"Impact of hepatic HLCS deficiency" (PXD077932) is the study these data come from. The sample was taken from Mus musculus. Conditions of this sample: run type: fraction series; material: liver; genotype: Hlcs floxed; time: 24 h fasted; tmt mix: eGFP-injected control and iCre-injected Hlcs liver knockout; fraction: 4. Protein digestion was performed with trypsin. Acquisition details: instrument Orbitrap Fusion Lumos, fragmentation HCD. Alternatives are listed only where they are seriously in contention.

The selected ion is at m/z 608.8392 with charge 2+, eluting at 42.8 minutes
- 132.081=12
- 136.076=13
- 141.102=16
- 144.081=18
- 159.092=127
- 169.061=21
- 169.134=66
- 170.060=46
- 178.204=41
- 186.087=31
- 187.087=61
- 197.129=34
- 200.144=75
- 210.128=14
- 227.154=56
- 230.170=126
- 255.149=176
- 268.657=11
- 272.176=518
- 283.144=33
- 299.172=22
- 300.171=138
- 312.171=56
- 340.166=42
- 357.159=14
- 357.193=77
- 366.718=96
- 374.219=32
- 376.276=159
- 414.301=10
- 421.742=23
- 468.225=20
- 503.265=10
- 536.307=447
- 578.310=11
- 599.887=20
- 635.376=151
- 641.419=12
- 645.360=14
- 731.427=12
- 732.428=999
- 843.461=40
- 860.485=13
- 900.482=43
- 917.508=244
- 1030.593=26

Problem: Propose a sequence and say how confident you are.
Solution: WIGQPVC(+57.02)K(+229.16) [0.99]

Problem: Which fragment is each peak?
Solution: 376.276 (y1) | 536.307 (y2) | 635.376 (y3) | 732.428 (y4) | 366.718 (y4 2+) | 860.485 (y5) | 917.508 (y6) | 1030.593 (y7) | 300.171 (b2) | 357.193 (b3) | 843.461 (y5-NH3) | 900.482 (y6-NH3) | 468.225 (b4-NH3) | 272.176 (a2) | 169.134 (internal-PV-CO) | 186.087 (internal-GQ) | 197.129 (internal-PV) | 299.172 (internal-IGQ) | 357.159 (internal-PVC(+57.02)) | 159.092 (imm(W)) | 230.170 (intact tag)

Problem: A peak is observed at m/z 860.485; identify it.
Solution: What appears at m/z 860.485 is y5, namely the last 5 residues (QPVCK), charge 1+.

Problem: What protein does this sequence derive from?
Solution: Complement factor H (Cfh, P06909), residues 1042 to 1049.

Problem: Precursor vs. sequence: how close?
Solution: From the calculated m/z, 608.8391, an error of +0.1 ppm follows.

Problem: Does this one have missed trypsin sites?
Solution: No, none.